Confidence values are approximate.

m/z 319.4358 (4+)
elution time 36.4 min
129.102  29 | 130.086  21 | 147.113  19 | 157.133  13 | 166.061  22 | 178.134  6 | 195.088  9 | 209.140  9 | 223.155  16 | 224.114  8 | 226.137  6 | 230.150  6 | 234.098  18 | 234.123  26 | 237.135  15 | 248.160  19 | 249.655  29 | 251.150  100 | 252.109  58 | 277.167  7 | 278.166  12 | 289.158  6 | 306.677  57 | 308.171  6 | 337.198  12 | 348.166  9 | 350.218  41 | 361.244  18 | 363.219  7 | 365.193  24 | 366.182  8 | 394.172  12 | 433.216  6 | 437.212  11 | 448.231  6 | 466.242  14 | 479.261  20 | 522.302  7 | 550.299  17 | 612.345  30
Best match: IHVEALGGHLTK
P(correct): 99%
Alternative assignments: n/a
PTMs: none | Molecular formula: C57H95N17O16 | Precursor mass error: -0.1 ppm | Intensity explained: 79% | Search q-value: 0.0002 | Organism: Mycobacterium tuberculosis | Measured neutral mass: 1273.714 Da
Fragment annotation:
129.102  29 (y1-H2O) | 130.086  21 (y1-NH3) | 147.113  19 (y1) | 157.133  13 (?) | 166.061  22 (?) | 178.134  6 (?) | 195.088  9 (internal-GH) | 209.140  9 (internal-HV-CO) | 223.155  16 (a2) | 224.114  8 (?) | 226.137  6 (?) | 230.150  6 (y2-H2O) | 234.098  18 (?) | 234.123  26 (?) | 237.135  15 (internal-HV) | 248.160  19 (y2) | 249.655  29 (y4++) | 251.150  100 (b2) | 252.109  58 (internal-GGH) | 277.167  7 (?) | 278.166  12 (y5++) | 289.158  6 (?) | 306.677  57 (y6++) | 308.171  6 (internal-GHL) | 337.198  12 (?) | 348.166  9 (internal-HVE-H2O) | 350.218  41 (b3) | 361.244  18 (y3) | 363.219  7 (y7++) | 365.193  24 (internal-LGGH) | 366.182  8 (internal-HVE) | 394.172  12 (?) | 433.216  6 (?) | 437.212  11 (internal-HVEA) | 448.231  6 (?) | 466.242  14 (?) | 479.261  20 (b4) | 522.302  7 (a5) | 550.299  17 (b5) | 612.345  30 (y6)

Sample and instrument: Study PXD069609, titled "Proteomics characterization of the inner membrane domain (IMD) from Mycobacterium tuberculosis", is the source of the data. Organism: Mycobacterium tuberculosis TBR27. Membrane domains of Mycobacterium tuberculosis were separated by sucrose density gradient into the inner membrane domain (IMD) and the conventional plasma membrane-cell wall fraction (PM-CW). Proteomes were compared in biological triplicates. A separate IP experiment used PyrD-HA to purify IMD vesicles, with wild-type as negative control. Sample details: material: inner membrane domain fraction; medium: Middlebrook 7H9 with OADC. Digested with trypsin. Tandem mass spectra were obtained on Q Exactive.